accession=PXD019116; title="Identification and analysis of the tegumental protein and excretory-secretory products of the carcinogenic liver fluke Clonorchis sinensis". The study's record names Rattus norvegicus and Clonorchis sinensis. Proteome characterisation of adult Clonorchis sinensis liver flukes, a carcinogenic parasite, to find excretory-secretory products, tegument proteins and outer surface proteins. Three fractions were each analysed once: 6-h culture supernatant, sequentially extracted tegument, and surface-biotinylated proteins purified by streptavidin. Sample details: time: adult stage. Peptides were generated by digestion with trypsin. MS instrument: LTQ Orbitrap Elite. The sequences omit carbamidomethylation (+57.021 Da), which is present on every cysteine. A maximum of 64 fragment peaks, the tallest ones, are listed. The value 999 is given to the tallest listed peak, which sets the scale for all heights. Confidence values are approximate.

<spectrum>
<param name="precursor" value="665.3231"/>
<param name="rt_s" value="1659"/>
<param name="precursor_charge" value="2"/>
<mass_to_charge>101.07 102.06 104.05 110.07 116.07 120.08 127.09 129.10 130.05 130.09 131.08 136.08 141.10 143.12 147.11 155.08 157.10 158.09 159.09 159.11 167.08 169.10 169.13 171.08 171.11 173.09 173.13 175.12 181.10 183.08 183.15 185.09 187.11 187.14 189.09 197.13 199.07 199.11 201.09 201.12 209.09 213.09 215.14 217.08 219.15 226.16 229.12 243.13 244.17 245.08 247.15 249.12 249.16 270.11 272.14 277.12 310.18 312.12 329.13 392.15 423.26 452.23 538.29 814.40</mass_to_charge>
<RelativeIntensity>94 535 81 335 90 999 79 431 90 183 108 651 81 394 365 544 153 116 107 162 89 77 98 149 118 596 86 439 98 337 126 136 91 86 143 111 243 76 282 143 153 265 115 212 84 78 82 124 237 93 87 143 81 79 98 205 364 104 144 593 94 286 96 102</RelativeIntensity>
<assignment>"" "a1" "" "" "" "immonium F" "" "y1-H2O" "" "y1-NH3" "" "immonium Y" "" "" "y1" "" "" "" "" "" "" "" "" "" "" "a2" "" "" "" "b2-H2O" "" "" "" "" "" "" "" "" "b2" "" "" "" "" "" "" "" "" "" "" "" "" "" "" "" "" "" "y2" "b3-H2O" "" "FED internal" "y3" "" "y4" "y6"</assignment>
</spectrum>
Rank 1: EAESVFEDLYK, 99%
Modified residues: none; Precursor error: +13.6 ppm; Matched intensity: 44%; Bonds covered: 6 of 10; Protein match: Chloride intracellular channel exc-4 (CLF_104559, H2KQR6); Species: Clonorchis sinensis